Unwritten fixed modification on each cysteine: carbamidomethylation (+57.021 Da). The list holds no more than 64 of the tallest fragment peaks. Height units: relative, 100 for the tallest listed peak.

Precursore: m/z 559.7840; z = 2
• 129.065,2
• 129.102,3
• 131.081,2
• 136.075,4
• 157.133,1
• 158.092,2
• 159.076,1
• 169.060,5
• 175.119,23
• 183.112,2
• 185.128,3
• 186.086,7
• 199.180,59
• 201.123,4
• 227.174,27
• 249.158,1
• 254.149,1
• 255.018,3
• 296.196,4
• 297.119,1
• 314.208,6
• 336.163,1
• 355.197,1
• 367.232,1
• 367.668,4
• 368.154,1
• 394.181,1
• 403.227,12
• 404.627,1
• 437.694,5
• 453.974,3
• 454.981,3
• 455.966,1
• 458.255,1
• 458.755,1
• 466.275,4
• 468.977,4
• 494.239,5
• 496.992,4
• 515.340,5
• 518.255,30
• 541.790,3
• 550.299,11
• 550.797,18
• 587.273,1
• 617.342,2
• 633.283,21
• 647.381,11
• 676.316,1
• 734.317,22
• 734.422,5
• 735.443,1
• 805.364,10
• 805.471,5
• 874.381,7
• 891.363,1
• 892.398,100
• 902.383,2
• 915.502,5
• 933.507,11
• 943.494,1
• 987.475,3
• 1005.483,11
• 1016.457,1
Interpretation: ILSATN[Deamidated]DLDR - 0.99
PTMs: deamidation on N6; Elemental formula: C46H79N13O19; Source protein: Mediator of RNA polymerase II transcription subunit 16 (MED16, Q9Y2X0); Protein positions: 341-350; Organism: Homo sapiens
Fragment matches: 892.398 y8; 199.180 a2; 518.255 y4; 227.174 b2; 175.119 y1; 633.283 y5; 403.227 y3; 1005.483 y9; 805.364 y7; 874.381 y8-H2O; 314.208 b3; 437.694 y8-H2O++; 494.239 y9-H2O++; 201.123 internal-LS; 367.668 y6++; 296.196 b3-H2O; 987.475 y9-H2O; 183.112 internal-LS-H2O; 131.081 internal-SA-CO; 158.092 y1-NH3; 367.232 b4-H2O; 394.181 y7-H2O++; 159.076 internal-SA

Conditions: Origin (species): Homo sapiens. The enzyme used for digestion was trypsin. The technique used to fragment the peptides was HCD.